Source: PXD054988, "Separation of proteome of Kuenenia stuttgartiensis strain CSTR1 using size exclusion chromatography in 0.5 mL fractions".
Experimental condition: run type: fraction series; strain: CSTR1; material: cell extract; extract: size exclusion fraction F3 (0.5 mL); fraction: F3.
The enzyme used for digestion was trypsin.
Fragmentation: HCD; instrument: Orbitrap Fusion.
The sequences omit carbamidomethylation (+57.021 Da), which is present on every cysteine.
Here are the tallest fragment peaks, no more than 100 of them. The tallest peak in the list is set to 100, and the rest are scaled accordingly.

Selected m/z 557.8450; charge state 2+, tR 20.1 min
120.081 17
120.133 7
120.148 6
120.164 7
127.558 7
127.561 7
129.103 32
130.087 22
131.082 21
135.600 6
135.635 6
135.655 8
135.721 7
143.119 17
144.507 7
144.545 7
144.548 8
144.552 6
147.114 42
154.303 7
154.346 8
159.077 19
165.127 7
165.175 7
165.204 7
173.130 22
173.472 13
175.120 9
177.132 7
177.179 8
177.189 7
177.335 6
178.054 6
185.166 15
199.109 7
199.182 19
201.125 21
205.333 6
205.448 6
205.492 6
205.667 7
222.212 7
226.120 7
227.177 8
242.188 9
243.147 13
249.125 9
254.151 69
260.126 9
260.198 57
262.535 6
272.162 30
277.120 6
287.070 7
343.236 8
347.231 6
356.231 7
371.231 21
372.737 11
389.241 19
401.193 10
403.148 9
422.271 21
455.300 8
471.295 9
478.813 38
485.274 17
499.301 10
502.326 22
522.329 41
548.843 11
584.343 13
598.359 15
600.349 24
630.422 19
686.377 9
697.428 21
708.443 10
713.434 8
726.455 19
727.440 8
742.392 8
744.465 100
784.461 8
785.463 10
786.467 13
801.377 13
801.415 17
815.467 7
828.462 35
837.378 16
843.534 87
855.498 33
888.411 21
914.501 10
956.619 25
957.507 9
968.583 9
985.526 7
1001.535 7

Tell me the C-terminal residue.
K (lysine).

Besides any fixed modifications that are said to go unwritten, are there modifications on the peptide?
None to report.

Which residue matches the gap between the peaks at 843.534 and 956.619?
It works out to 113.085, which fits leucine or isoleucine (L/I) (residue mass 113.084).

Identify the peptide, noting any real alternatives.
ASLVNKIELK
Assignment confidence: 99%
Also possible: none found

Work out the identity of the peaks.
[(147.11, "y1+ +K"), (260.20, "y2+ +L"), (389.24, "y3+ +E"), (502.33, "y4+ +I"), (630.42, "y5+ +K"), (744.47, "y6+ +N"), (372.74, "y6++"), (843.53, "y7+ +V"), (422.27, "y7++"), (956.62, "y8+ +L"), (478.81, "y8++"), (522.33, "y9++ +S"), (159.08, "b2+ +AS"), (272.16, "b3+ +L"), (371.23, "b4+ +V"), (485.27, "b5+ +N"), (726.46, "b7+ +KI"), (855.50, "b8+ +E"), (968.58, "b9+ +L"), (129.10, "y1-H2O+"), (130.09, "y1-NH3+"), (242.19, "y2-H2O+"), (727.44, "y6-NH3+"), (254.15, "b3-H2O+"), (708.44, "b7-H2O+"), (131.08, "a2+"), (343.24, "a4+"), (548.84, "precursor-H2O++"), (173.13, "internal SL-CO"), (201.13, "internal SL"), (243.15, "internal NK"), (356.23, "internal NKI"), (455.30, "internal LVNK")]